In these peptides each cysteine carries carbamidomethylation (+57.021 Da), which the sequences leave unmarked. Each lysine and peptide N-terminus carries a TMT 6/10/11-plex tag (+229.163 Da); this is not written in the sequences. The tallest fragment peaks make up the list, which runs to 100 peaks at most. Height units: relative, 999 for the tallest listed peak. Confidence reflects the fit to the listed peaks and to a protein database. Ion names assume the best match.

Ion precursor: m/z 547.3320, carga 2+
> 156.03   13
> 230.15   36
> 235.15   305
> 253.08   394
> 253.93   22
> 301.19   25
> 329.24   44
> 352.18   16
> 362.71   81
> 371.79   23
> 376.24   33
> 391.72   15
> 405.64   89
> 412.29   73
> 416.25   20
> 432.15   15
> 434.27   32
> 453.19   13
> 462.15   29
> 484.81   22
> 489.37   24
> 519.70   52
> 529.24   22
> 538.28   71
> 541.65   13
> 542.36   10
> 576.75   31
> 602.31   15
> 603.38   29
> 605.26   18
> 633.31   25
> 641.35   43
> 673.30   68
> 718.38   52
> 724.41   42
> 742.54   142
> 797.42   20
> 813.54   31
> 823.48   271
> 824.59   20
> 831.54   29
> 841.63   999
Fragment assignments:
156.03 y1
235.15 y2-18
253.08 y2
301.19 b1
352.18 y3
538.28 parent-18^2
542.36 b3
641.35 b4
724.41 b5-18
742.54 b5
813.54 a6
823.48 b6-18
841.63 b6
Putative peptide: ALQVTVPH
Match confidence: almost certain
PTMs: only the fixed ones | Backbone bonds with an ion: 6 of 7 | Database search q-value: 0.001 | Protein: BPI fold-containing family B member 2 (BPIFB2, Q8N4F0) | Taxon: Homo sapiens | Precursor neutral mass: 1092.649 Da | Order not fixed by the main ion series: L2-Q3

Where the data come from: Taxonomy: Homo sapiens. The protease used was trypsin. Acquisition details: instrument Orbitrap Fusion Lumos, fragmentation CID. Fragment masses are of low resolution, good to about 0.5 m/z.